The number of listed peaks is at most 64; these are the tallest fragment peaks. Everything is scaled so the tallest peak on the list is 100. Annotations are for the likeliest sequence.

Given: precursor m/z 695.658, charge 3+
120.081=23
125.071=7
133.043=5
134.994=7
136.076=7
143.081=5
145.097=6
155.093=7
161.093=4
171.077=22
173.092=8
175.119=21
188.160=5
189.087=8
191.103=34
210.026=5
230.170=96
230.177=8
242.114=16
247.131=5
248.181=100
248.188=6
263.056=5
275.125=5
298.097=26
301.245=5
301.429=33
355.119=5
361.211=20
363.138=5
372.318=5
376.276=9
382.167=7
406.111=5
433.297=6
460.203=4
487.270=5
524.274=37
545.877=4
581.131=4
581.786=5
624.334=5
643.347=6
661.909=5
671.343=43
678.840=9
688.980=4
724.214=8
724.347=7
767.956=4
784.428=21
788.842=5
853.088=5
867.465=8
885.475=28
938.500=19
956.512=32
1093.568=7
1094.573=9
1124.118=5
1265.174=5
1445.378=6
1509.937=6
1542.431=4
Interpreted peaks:
- tag ion, 230.17
- b3, 671.34
- b2, 524.27
- y2, 191.10
- b6, 956.51
- b5, 885.48
- immonium F, 120.08
- b4, 784.43
- b1, 361.21
- b6-H2O, 938.50
- b7 iso1, 1094.57
- b5-H2O, 867.47
- y2-H2O, 173.09
- immonium Y, 136.08
- b10 2+, 724.35
- b7, 1093.57
- a3, 643.35
- HC(cam)G internal, 355.12
- immonium C(cam), 133.04
Shortlist:
1. (tmt)-MYFLTAHHC(cam)GMGTASTA | secure
Modifications: a TMT 6/10/11-plex tag on the N-terminus and carbamidomethylation on C9
Calculated monoisotopic mass: 2083.9481 Da
Backbone bonds with an ion: 9 of 16
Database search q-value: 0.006
Source protein: Protease 1 (P15636)
Protein's organism: Achromobacter lyticus
Cleavage: one end was not made by the enzyme
Stretches of unproven order: H8-G10, M11-S15, T16-A17

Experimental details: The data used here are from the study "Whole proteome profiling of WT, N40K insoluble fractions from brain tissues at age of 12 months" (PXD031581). The sample comes from Mus musculus. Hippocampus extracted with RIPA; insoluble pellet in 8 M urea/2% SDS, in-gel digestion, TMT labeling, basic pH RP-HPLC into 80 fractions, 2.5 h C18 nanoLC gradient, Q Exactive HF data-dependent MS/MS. Conditions of this sample: run type: fraction series; material: hippocampus; time: 12 months of age; extract: RIPA-insoluble fraction (8 M urea, 2% SDS); tmt mix: wild type and N40K transgenic; fraction: 36. Proteins were subjected to digestion with trypsin. Instrument: Q Exactive HF; fragmentation: HCD.